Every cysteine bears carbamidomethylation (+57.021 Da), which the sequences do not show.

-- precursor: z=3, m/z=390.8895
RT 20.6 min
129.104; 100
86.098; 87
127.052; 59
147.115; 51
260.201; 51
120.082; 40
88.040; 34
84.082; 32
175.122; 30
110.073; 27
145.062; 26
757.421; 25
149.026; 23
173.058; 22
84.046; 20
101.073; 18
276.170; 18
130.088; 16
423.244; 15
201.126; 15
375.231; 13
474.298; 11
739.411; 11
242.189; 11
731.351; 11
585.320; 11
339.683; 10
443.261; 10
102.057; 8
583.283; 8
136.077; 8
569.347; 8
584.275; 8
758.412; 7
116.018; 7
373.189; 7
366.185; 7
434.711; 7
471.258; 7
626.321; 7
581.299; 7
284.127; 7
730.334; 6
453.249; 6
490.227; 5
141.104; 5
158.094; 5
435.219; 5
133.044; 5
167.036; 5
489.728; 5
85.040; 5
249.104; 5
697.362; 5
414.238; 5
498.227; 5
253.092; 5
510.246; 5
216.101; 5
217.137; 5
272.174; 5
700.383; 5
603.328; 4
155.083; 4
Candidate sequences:
1. GDLKGPEVDIK (prob. 0.50)
2. GDLKGPEVDLK (prob. 0.50)
Peak assignments (top candidate): 147.115: y1; 260.201: y2; 375.231: y3; 474.298: y4; 700.383: y6; 757.421: y7; 443.261: y8(2+); 173.058: b2; 414.238: b4; 471.258: b5; 697.362: b7; 129.104: y1-18; 130.088: y1-17; 242.189: y2-18; 585.320: y5-18; 739.411: y7-18; 453.249: b5-18; 145.062: a2; 284.127: int GPE; 84.046: Imm-E-18; 84.082: Imm-K-17; 86.098: Imm-L/I; 88.040: Imm-D; 102.057: Imm-E

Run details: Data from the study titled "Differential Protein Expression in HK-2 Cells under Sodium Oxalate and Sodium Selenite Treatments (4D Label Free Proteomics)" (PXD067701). The sample material stems from Homo sapiens. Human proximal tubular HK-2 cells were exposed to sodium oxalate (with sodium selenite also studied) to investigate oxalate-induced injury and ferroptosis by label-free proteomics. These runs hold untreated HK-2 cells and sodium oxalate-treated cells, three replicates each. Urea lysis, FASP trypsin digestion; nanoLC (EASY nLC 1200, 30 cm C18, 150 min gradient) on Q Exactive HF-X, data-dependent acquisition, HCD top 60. Recorded for this sample: strain: HK-2; material: cells; treatment: sodium oxalate. Peptides were generated by digestion with trypsin. Fragmentation mode: HCD.